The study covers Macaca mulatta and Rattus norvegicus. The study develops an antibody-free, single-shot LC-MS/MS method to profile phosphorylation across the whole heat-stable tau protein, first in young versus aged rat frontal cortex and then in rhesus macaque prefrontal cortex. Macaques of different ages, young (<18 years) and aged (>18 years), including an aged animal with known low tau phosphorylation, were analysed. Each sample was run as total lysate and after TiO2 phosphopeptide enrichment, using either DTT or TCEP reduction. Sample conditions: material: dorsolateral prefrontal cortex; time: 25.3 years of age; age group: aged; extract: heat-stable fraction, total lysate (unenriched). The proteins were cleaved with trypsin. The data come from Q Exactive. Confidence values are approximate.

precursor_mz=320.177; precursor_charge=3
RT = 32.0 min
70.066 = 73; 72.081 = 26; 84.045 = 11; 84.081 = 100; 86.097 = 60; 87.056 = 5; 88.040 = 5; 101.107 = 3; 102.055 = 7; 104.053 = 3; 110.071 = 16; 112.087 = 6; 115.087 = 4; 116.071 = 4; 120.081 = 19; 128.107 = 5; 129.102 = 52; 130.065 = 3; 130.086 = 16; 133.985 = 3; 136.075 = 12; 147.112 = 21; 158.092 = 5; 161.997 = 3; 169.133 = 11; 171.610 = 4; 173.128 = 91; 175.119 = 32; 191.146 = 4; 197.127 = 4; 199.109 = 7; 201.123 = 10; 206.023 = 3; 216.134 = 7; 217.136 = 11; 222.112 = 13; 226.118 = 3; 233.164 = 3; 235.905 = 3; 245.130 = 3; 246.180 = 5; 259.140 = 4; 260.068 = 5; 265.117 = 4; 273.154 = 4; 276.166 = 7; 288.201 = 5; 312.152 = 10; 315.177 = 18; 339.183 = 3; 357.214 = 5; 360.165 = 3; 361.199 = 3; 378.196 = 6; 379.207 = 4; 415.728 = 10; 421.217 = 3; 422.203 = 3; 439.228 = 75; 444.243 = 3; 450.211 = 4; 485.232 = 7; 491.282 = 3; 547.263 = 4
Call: KGSPDVEVK, 90%
Modified residues: none | Intensity explained: 39% | Backbone bonds with an ion: 4 of 8 | Protein: Signal regulatory protein alpha (SIRPA, A0A5F7ZDV7) | Position in protein: 416-424 | Precursor neutral mass: 957.509 Da | Residues the ladder does not order: K1-S3, P4-D5, V6-E7
Peak labels:
* 70.066 = immonium P
* 72.081 = immonium V
* 84.045 = immonium E-H2O
* 84.081 = immonium K-NH3
* 88.040 = immonium D
* 101.107 = a1
* 102.055 = immonium E
* 129.102 = y1-H2O
* 130.086 = y1-NH3
* 147.112 = y1
* 246.180 = y2
* 273.154 = b3
* 357.214 = y3-H2O
* 378.196 = y7-H2O^2
* 485.232 = b5